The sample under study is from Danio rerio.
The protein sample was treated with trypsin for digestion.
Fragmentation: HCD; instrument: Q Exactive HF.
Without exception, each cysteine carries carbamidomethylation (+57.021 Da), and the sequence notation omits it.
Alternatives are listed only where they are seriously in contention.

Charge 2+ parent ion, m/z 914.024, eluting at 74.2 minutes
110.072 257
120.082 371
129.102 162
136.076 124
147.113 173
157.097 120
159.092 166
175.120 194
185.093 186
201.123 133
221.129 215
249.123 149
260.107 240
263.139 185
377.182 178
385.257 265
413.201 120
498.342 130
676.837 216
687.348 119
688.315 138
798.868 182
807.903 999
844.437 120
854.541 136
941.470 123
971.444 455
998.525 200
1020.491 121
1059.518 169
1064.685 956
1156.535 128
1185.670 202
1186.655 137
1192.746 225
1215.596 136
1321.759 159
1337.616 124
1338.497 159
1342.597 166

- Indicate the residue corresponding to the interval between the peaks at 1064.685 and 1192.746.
  A residue mass of 128.059, that of glutamine (Q), matches the observed gap of 128.061.

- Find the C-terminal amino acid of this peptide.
  R (arginine).

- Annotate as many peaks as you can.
  175.120 = y1, 385.257 = y3, 498.342 = y4, 854.541 = y8, 1064.685 = y10, 1192.746 = y11, 201.123 = b2, 120.082 = immonium F

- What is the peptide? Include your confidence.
  LSSAFEQPLGSLVLPIR
Estimated confidence: near certain